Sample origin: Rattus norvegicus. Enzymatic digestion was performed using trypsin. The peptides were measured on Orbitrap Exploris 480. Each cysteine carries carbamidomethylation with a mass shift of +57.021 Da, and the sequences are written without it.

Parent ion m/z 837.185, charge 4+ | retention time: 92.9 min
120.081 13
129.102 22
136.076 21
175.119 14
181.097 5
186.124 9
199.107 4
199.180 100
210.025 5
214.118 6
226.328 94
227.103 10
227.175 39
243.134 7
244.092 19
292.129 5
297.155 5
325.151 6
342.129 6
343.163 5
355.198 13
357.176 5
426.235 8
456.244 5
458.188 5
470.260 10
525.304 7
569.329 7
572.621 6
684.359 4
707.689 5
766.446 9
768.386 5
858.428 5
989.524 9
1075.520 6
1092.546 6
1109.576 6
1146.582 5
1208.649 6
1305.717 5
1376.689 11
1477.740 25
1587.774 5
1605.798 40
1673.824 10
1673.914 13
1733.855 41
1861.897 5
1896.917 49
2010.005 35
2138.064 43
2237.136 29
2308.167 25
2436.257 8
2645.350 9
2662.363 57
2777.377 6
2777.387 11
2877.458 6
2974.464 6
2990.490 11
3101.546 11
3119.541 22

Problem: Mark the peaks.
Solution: y1 +R (175.119), y8 (1092.546), y11 +ANV (1376.689), y12 +T (1477.740), y13 +Q (1605.798), y14 +Q (1733.855), y15 +Y (1896.917), y16 +L (2010.005), y17 +Q (2138.064), y18 +V (2237.136), y19 +A (2308.167), y20 +K (2436.257), y22 +PE (2662.363), y23 +D (2777.387), y25 +NV (2990.490), y26 +E (3119.541), b2 +LI (227.175), b4 +EN (470.260), b5 +V (569.329), b6 +D (684.359), b10 (1109.576), b11 +V (1208.649), y8-NH3 (1075.520), y13-H2O (1587.774), y14-H2O 2+ (858.428), y22-NH3 (2645.350), y26-H2O (3101.546), a2 (199.180), int. NV-CO (186.124), int. PE-CO (199.107), int. NV (214.118), int. PE (227.103), int. IE (243.134), int. EN (244.092), int. YQ (292.129), int. ENV-H2O (325.151), int. DPE (342.129), int. ENV (343.163), int. PEK (355.198), int. IEN (357.176), int. PEKA (426.235), int. IENV (456.244), int. ENVD (458.188), int. PEKAV (525.304), immonium F (120.081), immonium Y (136.076)

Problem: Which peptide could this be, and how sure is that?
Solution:
1. LIENVDPEKAVQLYQQTANVFENEERLR - secure

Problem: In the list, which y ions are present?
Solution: y1, y8, y11, y12, y13, y14, y15, y16, y17, y18, y19, y20, y22, y23, y25 and y26.

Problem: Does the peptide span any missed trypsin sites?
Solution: Cleavage did not occur after K9 and R26; the total is 2.

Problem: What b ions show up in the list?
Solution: b2, b4, b5, b6, b10 and b11.